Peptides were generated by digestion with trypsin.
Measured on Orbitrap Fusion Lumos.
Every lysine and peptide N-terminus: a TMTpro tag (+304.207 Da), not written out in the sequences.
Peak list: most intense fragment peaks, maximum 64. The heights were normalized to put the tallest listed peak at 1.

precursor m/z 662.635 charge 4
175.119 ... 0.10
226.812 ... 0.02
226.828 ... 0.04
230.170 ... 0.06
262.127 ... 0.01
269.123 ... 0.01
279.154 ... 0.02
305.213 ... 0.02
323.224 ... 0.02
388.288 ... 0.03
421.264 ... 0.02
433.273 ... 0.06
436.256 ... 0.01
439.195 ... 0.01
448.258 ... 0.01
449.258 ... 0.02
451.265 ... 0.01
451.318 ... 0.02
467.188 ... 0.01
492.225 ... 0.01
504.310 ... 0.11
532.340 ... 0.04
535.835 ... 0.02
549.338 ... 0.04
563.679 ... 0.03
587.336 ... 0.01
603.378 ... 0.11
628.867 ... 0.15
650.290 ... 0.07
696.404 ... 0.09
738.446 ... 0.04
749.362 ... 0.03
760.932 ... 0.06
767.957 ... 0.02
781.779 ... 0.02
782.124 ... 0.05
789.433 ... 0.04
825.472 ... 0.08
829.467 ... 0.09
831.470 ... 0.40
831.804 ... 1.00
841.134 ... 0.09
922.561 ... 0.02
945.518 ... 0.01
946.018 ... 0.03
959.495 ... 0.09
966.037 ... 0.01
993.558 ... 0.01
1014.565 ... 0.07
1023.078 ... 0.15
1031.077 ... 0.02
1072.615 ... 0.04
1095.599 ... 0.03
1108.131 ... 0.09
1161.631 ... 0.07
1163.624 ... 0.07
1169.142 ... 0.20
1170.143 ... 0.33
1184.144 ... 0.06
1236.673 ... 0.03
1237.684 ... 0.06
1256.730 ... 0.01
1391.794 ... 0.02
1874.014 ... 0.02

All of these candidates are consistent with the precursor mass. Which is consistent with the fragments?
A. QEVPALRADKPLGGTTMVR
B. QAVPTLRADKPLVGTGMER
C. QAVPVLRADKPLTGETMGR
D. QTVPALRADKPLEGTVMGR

Result: B, QAVPTLRADKPLVGTGMER. Ion matches (b and y): 4 for A, 20 for B, 8 for C and 12 for D.

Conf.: firm, 99%
Peaks accounted for:
1023.078: y16++
628.867: b9++
603.378: b3
504.310: b2
175.119: y1
696.404: y10++
959.495: y9
1108.131: y18++
1014.565: y16-NH3++
650.290: y6
433.273: b1
782.124: b17+++
1072.615: y17++
738.446: b16+++
789.433: y12++
749.362: y7
563.679: b10+++
305.213: whole tag
535.835: b7++
1391.794: y10
966.037: y15-NH3++
492.225: y4
1256.730: b9